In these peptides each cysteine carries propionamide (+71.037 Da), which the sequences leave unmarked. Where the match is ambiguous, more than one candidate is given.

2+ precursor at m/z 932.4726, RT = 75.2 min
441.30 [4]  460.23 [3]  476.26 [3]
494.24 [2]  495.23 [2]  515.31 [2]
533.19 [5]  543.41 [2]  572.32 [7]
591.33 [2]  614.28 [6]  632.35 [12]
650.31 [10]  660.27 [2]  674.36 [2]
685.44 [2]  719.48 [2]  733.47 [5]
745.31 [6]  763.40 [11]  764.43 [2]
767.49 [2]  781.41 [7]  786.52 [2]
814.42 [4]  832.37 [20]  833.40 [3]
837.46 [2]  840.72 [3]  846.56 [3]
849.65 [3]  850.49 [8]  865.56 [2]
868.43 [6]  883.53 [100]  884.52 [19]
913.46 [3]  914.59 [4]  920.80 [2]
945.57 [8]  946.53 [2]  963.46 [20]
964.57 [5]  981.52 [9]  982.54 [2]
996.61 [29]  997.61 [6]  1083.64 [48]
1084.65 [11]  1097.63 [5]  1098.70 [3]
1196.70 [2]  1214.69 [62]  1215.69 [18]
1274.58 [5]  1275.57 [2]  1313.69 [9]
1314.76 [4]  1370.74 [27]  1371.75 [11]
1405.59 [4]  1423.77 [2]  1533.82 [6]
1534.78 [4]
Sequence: TASAYGVMSIPTLMFFK, 0.99
Formula: C87H134N18O23S2; Calculated mass: 1862.9311 Da; Matched intensity: 82%; Bond coverage: 12 of 16; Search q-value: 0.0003
Explained peaks: 441.30 is y3; 476.26 is b5-H2O; 494.24 is b5; 533.19 is b6-H2O; 572.32 is y4; 632.35 is b7-H2O; 650.31 is b7; 685.44 is y5; 763.40 is b8-H2O; 764.43 is b8-H2O isotope; 767.49 is y13 2+; 781.41 is b8; 786.52 is y6; 846.56 is y15 2+; 850.49 is b9-H2O; 868.43 is b9; 883.53 is y7; 884.52 is y7 isotope; 963.46 is b10-H2O; 964.57 is b10-H2O isotope; 981.52 is b10; 982.54 is b10 isotope; 996.61 is y8; 997.61 is y8 isotope; 1083.64 is y9; 1084.65 is y9 isotope; 1196.70 is y10-H2O; 1214.69 is y10; 1215.69 is y10 isotope; 1313.69 is y11; 1314.76 is y11 isotope; 1370.74 is y12; 1371.75 is y12 isotope; 1423.77 is b14; 1533.82 is y13; 1534.78 is y13 isotope

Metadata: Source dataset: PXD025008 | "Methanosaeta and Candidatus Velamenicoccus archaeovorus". Experimental condition: run type: fraction series; organism: Methanosaeta and Candidatus Velamenicoccus archaeovorus (enrichment culture); material: cells; medium: methanogenic medium with limonene as carbon source; extract: 10 000 S pellet (10kS cells); fraction: gel slice 10. Digestion was done with trypsin. Recorded with CID fragmentation (instrument: LTQ Orbitrap Velos). The fragment scans are low resolution (about ±0.5 m/z).